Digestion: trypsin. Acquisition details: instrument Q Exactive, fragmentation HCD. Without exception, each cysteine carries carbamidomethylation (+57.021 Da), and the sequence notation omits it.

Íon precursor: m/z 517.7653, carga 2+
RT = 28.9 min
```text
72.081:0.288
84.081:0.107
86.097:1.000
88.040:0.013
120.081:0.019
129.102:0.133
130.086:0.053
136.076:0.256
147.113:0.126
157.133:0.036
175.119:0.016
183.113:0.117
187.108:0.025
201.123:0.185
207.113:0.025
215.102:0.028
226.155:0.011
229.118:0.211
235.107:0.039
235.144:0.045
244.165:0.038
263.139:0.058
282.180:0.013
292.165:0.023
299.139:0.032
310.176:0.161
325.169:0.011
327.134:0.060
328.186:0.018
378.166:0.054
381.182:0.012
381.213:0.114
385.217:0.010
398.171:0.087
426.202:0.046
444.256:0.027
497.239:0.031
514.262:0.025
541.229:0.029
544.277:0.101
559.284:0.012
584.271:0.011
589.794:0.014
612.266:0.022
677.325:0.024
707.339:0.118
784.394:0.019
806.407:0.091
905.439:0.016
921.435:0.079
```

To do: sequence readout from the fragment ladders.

Precursor m/z = 517.7653, charge = 2+, neutral mass = 1033.516 Da.

y series read C-terminus first; origin at water plus a proton (19.018):
y1 147.113: +128.095 = K
y2 310.176: +163.063 = Y
y3 381.213: +71.037 = A
y4 544.277: +163.064 = Y
y5 707.339: +163.062 = Y
y6 806.407: +99.068 = V
y7 921.435: +115.028 = D
MH+ - last y ion: 113.09 = L/I

The b ladder begins at 1.007 (a proton) and is read from the N-terminus:
b2 229.118: +228.111 = perhaps D + L/I, or E + V, or M + P (order unknown)
b3 328.186: +99.068 = V

LDVYYAYK matches; calculated mass 1033.512 Da. The steps do not tell L from I, so the letters chosen there are not shown by the ladders.

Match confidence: confident
Fragment annotation: Imm-V (72.081); Imm-K-NH3 (84.081); Imm-L/I (86.097); Imm-D (88.040); y1-H2O (129.102); y1-NH3 (130.086); Imm-Y (136.076); y1 (147.113); DV-CO internal (187.108); a2 (201.123); YA-CO internal (207.113); DV internal (215.102); b2 (229.118); YA internal (235.107); VY-CO internal (235.144); VY internal (263.139); y2-H2O (292.165); YY-CO internal (299.139); y2 (310.176); YY internal (327.134); b3 (328.186); DVY internal (378.166); y3 (381.213); YYA internal (398.171); VYY internal (426.202); VYYA internal (497.239); DVYY internal (541.229); y4 (544.277); y5 (707.339); y6 (806.407); y7 (921.435)
Apparently also in the isolation window: IRDEYLDKYLPK [z=3] - y2 (244.165); b3 (385.217); b4 (514.262); b5 (677.325); b7 (905.439)